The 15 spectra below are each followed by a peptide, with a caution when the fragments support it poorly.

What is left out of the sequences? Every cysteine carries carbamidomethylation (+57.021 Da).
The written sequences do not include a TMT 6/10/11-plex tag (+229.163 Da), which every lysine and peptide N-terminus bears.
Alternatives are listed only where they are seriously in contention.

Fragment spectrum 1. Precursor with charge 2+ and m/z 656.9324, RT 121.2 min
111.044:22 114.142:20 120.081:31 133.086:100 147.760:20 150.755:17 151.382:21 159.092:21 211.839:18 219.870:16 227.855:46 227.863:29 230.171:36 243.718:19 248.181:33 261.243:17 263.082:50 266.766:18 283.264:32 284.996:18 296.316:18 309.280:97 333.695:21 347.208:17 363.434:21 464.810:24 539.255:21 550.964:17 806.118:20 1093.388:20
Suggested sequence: no confident match

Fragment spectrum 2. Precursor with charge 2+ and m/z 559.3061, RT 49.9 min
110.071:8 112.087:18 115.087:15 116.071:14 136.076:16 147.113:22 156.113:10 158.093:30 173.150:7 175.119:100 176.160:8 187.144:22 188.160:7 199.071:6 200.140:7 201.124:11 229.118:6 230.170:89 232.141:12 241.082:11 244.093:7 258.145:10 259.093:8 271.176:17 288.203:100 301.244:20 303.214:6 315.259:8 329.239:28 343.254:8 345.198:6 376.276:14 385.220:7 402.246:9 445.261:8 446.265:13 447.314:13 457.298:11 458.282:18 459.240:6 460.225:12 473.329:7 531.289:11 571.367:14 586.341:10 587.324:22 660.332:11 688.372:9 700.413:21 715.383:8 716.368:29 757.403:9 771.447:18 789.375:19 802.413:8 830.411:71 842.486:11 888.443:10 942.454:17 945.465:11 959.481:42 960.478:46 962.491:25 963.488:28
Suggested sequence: IDEQDLR [favoured, 75%]; else another sequence or form [outside chance, 25%]
Explained peaks: y1 = 175.119, y2 = 288.203, whole tag = 230.170, b5 = 830.411, y1-NH3 = 158.093, b3 = 587.324, b2 = 458.282, imm R-NH3 = 112.087, y2-NH3 = 271.176, y4 = 531.289, y5 = 660.332, b1 = 343.254, a1 = 315.259, a5 = 802.413, b4 = 715.383, y3-H2O = 385.220

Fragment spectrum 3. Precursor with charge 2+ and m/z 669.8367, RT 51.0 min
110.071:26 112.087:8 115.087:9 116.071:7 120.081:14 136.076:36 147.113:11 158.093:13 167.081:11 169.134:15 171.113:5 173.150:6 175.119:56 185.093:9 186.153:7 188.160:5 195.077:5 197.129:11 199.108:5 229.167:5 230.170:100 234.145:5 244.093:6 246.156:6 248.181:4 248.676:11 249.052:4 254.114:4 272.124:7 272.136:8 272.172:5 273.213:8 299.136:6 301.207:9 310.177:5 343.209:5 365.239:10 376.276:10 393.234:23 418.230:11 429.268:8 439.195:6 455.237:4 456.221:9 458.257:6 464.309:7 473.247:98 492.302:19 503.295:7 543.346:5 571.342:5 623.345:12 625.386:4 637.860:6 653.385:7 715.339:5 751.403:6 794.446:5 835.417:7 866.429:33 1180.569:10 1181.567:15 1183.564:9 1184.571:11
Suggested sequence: YVMQDPSNR [probable, 90%]
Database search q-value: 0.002
From protein: Transcription factor E2F2 (E2f2, O77051)
Residues whose order the peaks leave open: P6-N8
Explained peaks: whole tag = 230.170, y4 = 473.247, y1 = 175.119, imm Y = 136.076, b5 = 866.429, b1 = 393.234, b2 = 492.302, y1-NH3 = 158.093, b3 = 623.345, internal PS-H2O = 167.081, a1 = 365.239, y4-NH3 = 456.221, internal PS = 185.093, imm R-NH3 = 112.087, y2-NH3 = 272.136, a2 = 464.309, b4 = 751.403, internal PSN = 299.136, internal QD = 244.093, y4-H2O = 455.237

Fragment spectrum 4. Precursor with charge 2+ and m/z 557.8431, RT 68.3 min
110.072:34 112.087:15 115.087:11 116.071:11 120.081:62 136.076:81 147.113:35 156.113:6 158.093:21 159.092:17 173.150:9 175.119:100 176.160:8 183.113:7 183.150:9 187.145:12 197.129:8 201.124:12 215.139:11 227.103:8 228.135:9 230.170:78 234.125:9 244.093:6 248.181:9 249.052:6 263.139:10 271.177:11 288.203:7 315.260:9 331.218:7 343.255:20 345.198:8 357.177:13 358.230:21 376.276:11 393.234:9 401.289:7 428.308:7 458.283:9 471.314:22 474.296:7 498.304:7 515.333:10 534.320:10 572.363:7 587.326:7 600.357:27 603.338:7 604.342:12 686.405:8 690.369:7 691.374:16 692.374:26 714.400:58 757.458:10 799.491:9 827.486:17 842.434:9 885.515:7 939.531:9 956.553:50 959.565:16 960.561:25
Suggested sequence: QLENLLR [probable, 85%]; else another sequence or form [outside chance, 15%]
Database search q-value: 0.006
Residues whose order the peaks leave open: none
Explained peaks: y1 = 175.119, whole tag = 230.170, b4 = 714.400, b3 = 600.357, b2 = 471.314, b1 = 358.230, y1-NH3 = 158.093, b5 = 827.486, imm R-NH3 = 112.087, internal LEN = 357.177, y2-NH3 = 271.177, y6 = 757.458, y4 = 515.333, a5 = 799.491, a4 = 686.405, y4-NH3 = 498.304, y3 = 401.289, y2 = 288.203, a3 = 572.363

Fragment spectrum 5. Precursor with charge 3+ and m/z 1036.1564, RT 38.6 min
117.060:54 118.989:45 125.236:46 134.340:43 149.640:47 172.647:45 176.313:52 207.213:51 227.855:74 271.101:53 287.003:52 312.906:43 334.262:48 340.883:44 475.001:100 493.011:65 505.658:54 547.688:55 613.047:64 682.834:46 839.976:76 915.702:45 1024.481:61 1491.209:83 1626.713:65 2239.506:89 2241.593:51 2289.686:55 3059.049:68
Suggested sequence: no confident match

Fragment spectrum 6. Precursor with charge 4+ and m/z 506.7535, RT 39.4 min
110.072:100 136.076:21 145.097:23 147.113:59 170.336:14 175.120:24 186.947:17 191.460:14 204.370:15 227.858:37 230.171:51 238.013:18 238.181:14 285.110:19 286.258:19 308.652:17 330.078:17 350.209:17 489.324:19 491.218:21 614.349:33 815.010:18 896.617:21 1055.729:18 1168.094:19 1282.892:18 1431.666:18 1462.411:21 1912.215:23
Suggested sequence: no confident match

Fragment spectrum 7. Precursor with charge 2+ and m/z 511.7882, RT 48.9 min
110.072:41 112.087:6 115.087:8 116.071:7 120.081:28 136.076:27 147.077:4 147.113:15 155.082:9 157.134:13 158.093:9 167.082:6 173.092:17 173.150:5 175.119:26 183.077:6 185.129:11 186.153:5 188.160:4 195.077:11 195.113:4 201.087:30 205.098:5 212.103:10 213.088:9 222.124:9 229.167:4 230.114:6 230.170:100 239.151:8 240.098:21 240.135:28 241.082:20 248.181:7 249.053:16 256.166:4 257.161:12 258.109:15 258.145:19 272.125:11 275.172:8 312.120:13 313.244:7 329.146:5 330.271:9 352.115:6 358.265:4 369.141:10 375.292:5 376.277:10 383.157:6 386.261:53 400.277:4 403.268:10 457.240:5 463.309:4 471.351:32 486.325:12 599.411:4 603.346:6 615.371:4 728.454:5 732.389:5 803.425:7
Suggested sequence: no reliable match

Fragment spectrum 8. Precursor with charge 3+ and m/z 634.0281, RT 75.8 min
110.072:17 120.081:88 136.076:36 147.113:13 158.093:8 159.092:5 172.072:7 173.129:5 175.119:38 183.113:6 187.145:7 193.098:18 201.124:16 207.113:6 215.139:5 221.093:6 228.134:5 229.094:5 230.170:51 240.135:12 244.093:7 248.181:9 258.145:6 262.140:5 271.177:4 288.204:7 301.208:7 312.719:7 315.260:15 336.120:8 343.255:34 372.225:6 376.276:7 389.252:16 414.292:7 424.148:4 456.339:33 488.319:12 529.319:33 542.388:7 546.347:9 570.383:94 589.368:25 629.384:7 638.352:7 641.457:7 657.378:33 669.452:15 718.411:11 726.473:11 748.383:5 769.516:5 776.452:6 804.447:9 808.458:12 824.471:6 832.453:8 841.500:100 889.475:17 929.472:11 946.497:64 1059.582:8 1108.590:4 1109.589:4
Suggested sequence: no peptide assigned

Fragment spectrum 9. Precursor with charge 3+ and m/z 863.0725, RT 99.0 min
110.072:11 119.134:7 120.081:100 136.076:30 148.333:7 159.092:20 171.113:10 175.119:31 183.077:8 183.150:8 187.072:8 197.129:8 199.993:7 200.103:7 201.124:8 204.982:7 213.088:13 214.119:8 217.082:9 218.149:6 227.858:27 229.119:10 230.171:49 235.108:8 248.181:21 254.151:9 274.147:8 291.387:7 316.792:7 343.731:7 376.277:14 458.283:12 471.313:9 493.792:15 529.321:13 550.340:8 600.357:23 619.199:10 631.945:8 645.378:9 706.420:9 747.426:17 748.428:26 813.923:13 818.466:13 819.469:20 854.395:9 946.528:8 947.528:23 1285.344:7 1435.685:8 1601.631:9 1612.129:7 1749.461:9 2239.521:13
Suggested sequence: unknown

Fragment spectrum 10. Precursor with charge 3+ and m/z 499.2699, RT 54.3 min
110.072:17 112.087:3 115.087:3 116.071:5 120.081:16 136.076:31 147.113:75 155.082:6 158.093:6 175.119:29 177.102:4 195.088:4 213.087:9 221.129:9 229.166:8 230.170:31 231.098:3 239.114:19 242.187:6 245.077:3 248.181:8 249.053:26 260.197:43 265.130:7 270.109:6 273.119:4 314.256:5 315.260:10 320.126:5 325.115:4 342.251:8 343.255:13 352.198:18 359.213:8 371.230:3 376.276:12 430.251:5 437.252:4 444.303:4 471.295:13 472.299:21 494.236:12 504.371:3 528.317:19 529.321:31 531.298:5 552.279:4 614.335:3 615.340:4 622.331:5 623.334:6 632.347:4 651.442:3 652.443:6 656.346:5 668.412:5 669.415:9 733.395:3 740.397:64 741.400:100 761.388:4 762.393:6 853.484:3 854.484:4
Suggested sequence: no peptide assigned

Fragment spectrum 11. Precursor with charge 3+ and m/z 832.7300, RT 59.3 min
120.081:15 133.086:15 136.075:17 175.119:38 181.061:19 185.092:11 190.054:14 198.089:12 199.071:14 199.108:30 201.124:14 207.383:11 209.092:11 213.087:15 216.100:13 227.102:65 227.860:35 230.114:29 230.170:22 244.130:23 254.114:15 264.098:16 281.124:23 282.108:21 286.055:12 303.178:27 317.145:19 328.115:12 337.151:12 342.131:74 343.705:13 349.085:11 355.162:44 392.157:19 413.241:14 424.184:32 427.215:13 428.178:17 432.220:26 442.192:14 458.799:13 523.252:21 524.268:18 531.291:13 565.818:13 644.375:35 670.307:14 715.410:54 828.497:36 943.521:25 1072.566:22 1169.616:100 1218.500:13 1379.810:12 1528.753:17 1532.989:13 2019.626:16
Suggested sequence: none found

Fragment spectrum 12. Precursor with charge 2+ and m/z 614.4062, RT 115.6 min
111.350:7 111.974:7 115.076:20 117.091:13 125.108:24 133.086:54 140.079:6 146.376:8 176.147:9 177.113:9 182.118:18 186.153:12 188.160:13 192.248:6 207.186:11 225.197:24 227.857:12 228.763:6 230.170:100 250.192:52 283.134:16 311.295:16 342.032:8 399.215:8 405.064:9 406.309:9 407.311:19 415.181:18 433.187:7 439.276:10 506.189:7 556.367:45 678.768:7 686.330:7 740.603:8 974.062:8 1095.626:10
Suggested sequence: unidentified

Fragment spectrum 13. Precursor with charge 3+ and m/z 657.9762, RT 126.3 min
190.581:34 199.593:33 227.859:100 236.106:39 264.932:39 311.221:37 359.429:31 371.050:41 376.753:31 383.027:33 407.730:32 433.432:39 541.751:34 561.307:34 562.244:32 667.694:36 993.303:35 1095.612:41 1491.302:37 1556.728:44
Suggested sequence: no confident match

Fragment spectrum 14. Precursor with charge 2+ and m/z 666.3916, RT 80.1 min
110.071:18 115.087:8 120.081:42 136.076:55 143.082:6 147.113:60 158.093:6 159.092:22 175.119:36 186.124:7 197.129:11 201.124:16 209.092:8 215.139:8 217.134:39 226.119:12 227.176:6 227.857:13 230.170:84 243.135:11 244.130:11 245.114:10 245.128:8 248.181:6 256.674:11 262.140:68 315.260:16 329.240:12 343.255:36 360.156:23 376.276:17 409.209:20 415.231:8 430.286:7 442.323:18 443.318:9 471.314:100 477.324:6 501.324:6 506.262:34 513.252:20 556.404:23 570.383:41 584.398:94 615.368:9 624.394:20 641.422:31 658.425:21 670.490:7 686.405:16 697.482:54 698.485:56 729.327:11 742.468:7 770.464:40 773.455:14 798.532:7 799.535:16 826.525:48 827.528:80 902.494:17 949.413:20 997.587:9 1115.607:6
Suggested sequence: not identified

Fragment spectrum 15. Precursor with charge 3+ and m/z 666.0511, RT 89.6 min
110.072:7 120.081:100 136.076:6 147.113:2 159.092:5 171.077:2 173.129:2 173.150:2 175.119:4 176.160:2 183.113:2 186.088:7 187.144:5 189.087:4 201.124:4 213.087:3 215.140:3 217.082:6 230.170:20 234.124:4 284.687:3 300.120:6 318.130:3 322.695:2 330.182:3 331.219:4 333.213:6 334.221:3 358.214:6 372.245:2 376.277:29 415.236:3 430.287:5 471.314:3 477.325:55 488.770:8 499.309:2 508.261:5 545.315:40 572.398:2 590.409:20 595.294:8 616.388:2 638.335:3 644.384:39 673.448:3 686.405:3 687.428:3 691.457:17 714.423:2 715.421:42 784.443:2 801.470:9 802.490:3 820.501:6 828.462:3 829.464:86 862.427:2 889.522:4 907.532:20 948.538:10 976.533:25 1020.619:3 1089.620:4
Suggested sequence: not identified

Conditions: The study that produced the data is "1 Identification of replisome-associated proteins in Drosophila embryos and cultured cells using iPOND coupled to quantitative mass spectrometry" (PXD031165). Origin (species): Drosophila melanogaster. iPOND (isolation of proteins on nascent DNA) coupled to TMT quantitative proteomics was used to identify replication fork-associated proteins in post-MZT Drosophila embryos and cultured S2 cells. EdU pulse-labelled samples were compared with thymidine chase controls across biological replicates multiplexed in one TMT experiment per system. Conditions of this sample: extract: iPOND streptavidin pull-down of EdU-labelled nascent chromatin; multiplexed conditions: EdU pulse and thymidine chase replicates. Enzyme used for proteolysis: trypsin. Fragment ions were generated by HCD.